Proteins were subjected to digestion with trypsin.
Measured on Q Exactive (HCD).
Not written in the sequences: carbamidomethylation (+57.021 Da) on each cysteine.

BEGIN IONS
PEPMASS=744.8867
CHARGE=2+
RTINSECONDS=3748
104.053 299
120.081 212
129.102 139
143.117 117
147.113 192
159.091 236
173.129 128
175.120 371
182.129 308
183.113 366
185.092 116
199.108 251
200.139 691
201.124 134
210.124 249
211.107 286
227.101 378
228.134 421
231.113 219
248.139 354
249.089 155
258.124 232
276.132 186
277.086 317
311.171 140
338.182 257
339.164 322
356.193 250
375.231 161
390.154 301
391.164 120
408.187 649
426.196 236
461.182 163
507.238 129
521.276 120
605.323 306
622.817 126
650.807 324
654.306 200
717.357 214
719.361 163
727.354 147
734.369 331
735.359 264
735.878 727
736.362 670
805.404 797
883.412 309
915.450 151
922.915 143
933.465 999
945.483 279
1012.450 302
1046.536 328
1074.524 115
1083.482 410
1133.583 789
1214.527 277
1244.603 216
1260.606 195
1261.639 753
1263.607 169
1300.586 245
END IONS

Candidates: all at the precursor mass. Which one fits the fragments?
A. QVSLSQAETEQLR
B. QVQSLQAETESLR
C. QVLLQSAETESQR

B, that is, QVQSLQAETESLR. For the b and y ions, the match counts are 3 for A, 11 for B and 3 for C.

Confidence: 99%
Marked peaks: [(933.47, "y8"), (805.40, "y7"), (1133.58, "y10"), (1261.64, "y11"), (735.88, "prec-H2O^2"), (200.14, "a2"), (228.13, "b2"), (175.12, "y1"), (183.11, "internal SL-H2O"), (734.37, "y6"), (1046.54, "y9"), (339.16, "b3-NH3"), (605.32, "y5"), (211.11, "b2-NH3"), (338.18, "b3-H2O"), (356.19, "b3"), (210.12, "b2-H2O"), (426.20, "b4-NH3"), (1244.60, "y11-NH3"), (375.23, "y3"), (915.45, "y8-H2O"), (201.12, "internal SL"), (173.13, "internal SL-CO"), (622.82, "y11-NH3^2")]